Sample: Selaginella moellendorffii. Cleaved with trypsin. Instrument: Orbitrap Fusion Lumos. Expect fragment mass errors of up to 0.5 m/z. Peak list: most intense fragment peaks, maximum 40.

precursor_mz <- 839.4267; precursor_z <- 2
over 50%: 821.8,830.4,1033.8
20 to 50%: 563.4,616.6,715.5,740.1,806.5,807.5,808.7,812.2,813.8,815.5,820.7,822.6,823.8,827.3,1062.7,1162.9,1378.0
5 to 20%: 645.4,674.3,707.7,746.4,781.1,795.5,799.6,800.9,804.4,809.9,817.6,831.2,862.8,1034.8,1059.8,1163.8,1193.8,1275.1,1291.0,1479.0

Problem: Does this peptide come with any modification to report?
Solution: Negative.

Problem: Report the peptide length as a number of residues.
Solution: It contains 17 residues.

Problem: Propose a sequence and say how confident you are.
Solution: {"AQTSGAEGNFVGEGLIK": "99%"}

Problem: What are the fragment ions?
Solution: 616.6 y6; 645.4 b7; 715.5 y7; 740.1 y15++; 799.6 b9-NH3; 804.4 y16++; 830.4 precursor-H2O++; 862.8 y8; 1033.8 y10; 1034.8 y10 M+1; 1062.7 b11; 1162.9 y11; 1163.8 y11 M+1; 1291.0 y13; 1378.0 y14; 1479.0 y15

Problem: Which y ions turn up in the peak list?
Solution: y6, y7, y8, y10, y11, y13, y14, y15 and y16.

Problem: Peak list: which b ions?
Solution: b7 and b11.